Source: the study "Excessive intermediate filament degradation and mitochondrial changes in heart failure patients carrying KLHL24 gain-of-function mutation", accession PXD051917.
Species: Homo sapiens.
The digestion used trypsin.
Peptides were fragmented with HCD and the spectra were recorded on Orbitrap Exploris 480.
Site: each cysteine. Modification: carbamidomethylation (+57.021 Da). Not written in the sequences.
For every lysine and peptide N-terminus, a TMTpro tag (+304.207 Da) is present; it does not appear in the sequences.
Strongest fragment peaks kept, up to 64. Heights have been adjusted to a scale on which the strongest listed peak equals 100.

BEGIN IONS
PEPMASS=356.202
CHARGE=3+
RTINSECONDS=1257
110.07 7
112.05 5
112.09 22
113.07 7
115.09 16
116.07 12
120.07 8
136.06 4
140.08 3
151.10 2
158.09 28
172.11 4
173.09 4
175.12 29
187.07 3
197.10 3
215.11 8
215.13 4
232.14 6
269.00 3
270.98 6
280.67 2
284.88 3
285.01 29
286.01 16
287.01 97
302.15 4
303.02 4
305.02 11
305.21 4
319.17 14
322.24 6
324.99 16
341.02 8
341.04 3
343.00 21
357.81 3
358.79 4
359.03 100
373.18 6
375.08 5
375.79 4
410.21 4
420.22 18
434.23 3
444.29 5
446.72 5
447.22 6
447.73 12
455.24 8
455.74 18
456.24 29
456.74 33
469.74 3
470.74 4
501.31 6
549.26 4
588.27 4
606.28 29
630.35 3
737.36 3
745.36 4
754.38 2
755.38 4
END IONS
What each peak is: Imm-R-NH3 = 112.09, y1-NH3 = 158.09, y1 = 175.12, y2-NH3 = 215.11, y2 = 232.14, y3-NH3 = 302.15, cleaved tag = 305.21, y3 = 319.17, y4 = 420.22, b2-NH3 = 501.31, y5 = 549.26, y6-H2O = 588.27, y6 = 606.28, b3-NH3 = 630.35
Call: RGETSGR
Match confidence: very high, 99%
Close rivals: none close
Matched intensity: 24%; From protein: Adenylate kinase isoenzyme 1 (AK1, P00568); Position in protein: 132-138